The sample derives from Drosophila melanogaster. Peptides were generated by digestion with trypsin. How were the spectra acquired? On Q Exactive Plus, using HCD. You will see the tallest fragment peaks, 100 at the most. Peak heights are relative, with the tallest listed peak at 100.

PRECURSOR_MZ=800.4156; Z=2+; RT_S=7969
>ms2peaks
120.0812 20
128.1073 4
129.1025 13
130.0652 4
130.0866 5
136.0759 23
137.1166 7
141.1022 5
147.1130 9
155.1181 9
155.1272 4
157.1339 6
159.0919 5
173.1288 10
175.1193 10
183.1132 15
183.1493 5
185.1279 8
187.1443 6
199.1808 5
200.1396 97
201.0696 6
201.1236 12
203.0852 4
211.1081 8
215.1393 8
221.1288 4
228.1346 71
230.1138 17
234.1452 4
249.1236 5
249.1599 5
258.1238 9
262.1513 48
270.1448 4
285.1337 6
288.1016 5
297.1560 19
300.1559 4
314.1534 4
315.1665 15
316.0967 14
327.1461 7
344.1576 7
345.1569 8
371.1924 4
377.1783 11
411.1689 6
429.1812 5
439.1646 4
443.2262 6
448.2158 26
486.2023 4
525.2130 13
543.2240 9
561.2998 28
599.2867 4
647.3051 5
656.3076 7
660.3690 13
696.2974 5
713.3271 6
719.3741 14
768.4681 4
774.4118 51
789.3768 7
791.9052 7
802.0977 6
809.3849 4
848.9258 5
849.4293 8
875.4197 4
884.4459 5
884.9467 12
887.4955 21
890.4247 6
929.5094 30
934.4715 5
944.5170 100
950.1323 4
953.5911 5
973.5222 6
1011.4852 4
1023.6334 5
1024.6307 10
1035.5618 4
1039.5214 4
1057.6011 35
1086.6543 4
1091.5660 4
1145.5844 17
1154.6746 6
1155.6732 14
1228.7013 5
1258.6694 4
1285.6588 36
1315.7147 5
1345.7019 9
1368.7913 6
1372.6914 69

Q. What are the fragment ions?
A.
175.1193 → y1 +R
262.1513 → y2 +S
377.1783 → y3 +D
448.2158 → y4 +A
561.2998 → y5 +I
660.3690 → y6 +V
774.4118 → y7 +N
887.4955 → y8 +I
944.5170 → y9 +G
1057.6011 → y10 +L
1285.6588 → y11 +C[Nethylmaleimide]
1372.6914 → y12 +S
228.1346 → b2 +NL
315.1665 → b3 +S
543.2240 → b4 +C[Nethylmaleimide]
656.3076 → b5 +L
713.3271 → b6 +G
1039.5214 → b9 +INV
211.1081 → b2-NH3
297.1560 → b3-H2O
525.2130 → b4-H2O
696.2974 → b6-NH3
809.3849 → b7-NH3
200.1396 → a2
791.9052 → parent-NH3++
157.1339 → int(IA-CO)
173.1288 → int(LS-CO)
183.1132 → int(LS-H2O)
185.1279 → int(IA)
201.1236 → int(LS)
288.1016 → int(SC[Nethylmaleimide]-CO)
300.1559 → int(IAD)
316.0967 → int(SC[Nethylmaleimide])
411.1689 → int(LSC[Nethylmaleimide]-H2O)
429.1812 → int(LSC[Nethylmaleimide])
486.2023 → int(SC[Nethylmaleimide]LG)

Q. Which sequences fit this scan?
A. NLSC[Nethylmaleimide]LGINVIADSR, 99%

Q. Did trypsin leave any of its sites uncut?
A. Zero.

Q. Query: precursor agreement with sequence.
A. Calculated m/z: 800.4116; error: +5.0 ppm.

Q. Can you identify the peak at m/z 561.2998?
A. Assignment for m/z 561.2998: y5, i.e. the last 5 residues (IADSR), charge 1+.

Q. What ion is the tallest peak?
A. m/z 944.5170 is y9: the last 9 residues (GINVIADSR), charge 1+.